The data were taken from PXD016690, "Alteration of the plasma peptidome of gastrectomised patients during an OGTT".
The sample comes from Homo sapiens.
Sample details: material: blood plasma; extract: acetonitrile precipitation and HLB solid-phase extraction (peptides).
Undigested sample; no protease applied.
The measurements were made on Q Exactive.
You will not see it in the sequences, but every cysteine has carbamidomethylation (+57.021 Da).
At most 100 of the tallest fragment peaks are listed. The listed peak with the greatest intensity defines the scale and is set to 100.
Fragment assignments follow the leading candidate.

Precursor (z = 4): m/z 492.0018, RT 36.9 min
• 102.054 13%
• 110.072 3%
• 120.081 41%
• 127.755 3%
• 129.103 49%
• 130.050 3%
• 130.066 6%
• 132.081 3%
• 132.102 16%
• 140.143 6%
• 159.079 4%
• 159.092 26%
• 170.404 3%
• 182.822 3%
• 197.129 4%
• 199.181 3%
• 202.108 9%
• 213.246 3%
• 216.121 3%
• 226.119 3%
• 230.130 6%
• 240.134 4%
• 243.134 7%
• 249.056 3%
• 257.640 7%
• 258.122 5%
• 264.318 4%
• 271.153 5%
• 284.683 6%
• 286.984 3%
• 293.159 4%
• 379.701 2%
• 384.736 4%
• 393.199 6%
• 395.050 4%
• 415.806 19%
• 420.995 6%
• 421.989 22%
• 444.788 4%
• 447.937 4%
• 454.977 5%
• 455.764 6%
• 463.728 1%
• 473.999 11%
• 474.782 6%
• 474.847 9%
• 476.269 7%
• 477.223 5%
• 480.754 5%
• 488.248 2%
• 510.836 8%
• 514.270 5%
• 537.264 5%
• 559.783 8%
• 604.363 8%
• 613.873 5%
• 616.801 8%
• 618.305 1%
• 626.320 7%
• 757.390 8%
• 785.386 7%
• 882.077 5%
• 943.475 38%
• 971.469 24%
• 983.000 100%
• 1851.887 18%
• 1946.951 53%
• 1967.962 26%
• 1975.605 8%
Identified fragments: 132.102 (y1 +L), 476.269 (y4 +SKE), 604.363 (y5 +K), 626.320 (y10^2+), 271.153 (b2 +NR), 514.270 (b4 +KD), 257.640 (b4^2+), 293.159 (b5^2+ +A), 785.386 (b7 +EA), 393.199 (b7^2+), 971.469 (b8 +W), 559.783 (b9^2+ +F), 616.801 (b10^2+ +N), 243.134 (y2-H2O), 230.130 (y4-NH3^2+), 757.390 (a7), 943.475 (a8), 983.000 (precursor^2+), 102.054 (immonium E), 120.081 (immonium F), 159.092 (immonium W)
Match: NRKDAEAWFNEKSKEL
Confidence in the match: 0.99
Could also be: none in contention
Elemental formula: C86H133N25O28
Calculated mass: 1963.9752 Da
Explained intensity: 48%
Observed mass: 1963.978 Da